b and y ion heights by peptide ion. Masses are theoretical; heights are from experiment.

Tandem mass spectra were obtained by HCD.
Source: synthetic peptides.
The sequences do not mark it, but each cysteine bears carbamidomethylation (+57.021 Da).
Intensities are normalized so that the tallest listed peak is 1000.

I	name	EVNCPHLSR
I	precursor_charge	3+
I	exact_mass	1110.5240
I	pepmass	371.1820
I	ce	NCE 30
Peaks
175.119 (I=220) = y1
229.118 (I=20) = b2
256.651 (I=590) = y4²⁺
262.151 (I=280) = y2
305.177 (I=530) = y5²⁺
375.235 (I=490) = y3
385.192 (I=140) = y6²⁺
425.697 (I=20) = b7²⁺
442.214 (I=70) = y7²⁺
512.294 (I=440) = y4
609.347 (I=1000) = y5
769.377 (I=10) = y6

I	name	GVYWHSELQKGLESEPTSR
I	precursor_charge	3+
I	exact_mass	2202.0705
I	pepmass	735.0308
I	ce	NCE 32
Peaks
157.097 (I=110) = b2
175.119 (I=340) = y1
262.151 (I=40) = y2
320.160 (I=220) = b3
322.153 (I=90) = b5²⁺
460.251 (I=580) = y4
506.240 (I=60) = b4
552.288 (I=240) = y10²⁺
589.294 (I=180) = y5
616.318 (I=90) = y11²⁺
643.320 (I=160) = b11²⁺
672.859 (I=50) = y12²⁺
676.326 (I=530) = y6
730.331 (I=60) = b6
737.381 (I=90) = y13²⁺
780.897 (I=220) = y14²⁺
805.369 (I=470) = y7
849.426 (I=340) = y15²⁺
859.373 (I=160) = b7
918.453 (I=220) = y8
942.466 (I=140) = y16²⁺
972.457 (I=150) = b8
975.474 (I=1000) = y9
1073.532 (I=80) = y18²⁺
1103.569 (I=150) = y10
1231.628 (I=80) = y11
1344.712 (I=50) = y12
1560.786 (I=70) = y14